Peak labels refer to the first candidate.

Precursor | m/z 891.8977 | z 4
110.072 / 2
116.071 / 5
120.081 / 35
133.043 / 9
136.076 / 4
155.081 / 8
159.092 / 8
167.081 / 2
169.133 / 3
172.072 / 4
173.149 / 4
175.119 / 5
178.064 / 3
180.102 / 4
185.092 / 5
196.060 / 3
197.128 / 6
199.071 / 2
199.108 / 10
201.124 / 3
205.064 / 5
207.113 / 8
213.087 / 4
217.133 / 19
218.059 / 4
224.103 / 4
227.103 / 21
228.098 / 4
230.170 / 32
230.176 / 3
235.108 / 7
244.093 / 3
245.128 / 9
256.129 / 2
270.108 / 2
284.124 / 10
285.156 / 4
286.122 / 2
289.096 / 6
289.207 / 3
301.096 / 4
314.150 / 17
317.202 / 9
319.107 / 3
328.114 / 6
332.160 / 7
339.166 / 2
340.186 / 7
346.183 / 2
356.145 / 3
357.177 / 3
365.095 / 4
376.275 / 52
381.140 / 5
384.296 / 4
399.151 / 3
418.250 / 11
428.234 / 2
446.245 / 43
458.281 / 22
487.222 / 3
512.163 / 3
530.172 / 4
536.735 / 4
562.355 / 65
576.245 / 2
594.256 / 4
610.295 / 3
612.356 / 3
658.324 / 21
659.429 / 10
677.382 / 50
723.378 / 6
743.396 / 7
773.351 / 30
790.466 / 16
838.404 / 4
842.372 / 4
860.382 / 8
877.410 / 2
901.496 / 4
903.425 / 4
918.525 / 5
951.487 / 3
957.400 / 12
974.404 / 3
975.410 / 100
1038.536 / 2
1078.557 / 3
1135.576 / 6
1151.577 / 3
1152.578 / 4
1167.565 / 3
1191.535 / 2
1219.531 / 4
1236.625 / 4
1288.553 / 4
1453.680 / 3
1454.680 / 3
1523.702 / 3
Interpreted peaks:
ion	m/z
imm. F	120.081
imm. C(cam)	133.043
internal GP	155.081
imm. W	159.092
internal PD-CO	185.092
internal EP-CO	199.108
internal M[Oxidation]G	205.064
internal FS-CO	207.113
internal PD	213.087
internal PF-CO	217.133
internal GC[Carbamidomethyl]	218.059
internal EP	227.103
cleaved tag	230.170
internal FS	235.108
internal PF	245.128
internal DGP	270.108
internal GPE	284.124
internal C[Carbamidomethyl]Q	289.096
a1	289.207
internal GC[Carbamidomethyl]T-H2O	301.096
internal PFS-H2O	314.150
b1	317.202
internal GC[Carbamidomethyl]T	319.107
internal PDD	328.114
internal PFS	332.160
internal PEI	340.186
internal QID	357.177
internal M[Oxidation]GC[Carbamidomethyl]	365.095
y1	376.275
internal DGPE	399.151
a2	418.250
b2-H2O	428.234
b2	446.245
internal PEIM[Oxidation]	487.222
internal PDDSD	530.172
y2	562.355
internal PFSFD	594.256
b4	658.324
y3	677.382
b5	773.351
y4	790.466
b6-H2O	842.372
b6	860.382
y5-NH3	901.496
y5	918.525
b7-H2O	957.400
b7	975.410
y6	1078.557
y7	1135.576
a9	1191.535
b9	1219.531
y8	1236.625
b10-H2O	1288.553
y10	1453.680
y10 iso1	1454.680
Candidate peptides:
1. [TMT6plex]-SEPDDSDPFSFDGPEIM[Oxidation]GC[Carbamidomethyl]TGC[Carbamidomethyl]QIDWK[TMT6plex]: high
Mods: a TMT 6/10/11-plex tag on the N-terminus, oxidation on M17, carbamidomethylation on C19, carbamidomethylation on C22 and a TMT 6/10/11-plex tag on K27
Chemical formula: C147[13C]8H228N34[15N]2O54S3
Explained intensity: 80%
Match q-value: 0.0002
From protein: Nucleosome assembly protein 1-like 1 (NAP1L1, P55209)
Location: 237-263
Taxon: Homo sapiens
Observed mass: 3563.562 Da
Residues whose order the peaks leave open: P3-D4, P8-F9, S10-M17, G18-C19

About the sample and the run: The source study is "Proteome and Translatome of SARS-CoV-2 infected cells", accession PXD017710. The biological source of the sample is Homo sapiens. Recorded for this sample: run type: fraction series; material: cells; fraction: 3. Enzymatic digestion was performed using trypsin. MS instrument: Q Exactive HF | fragmentation: HCD.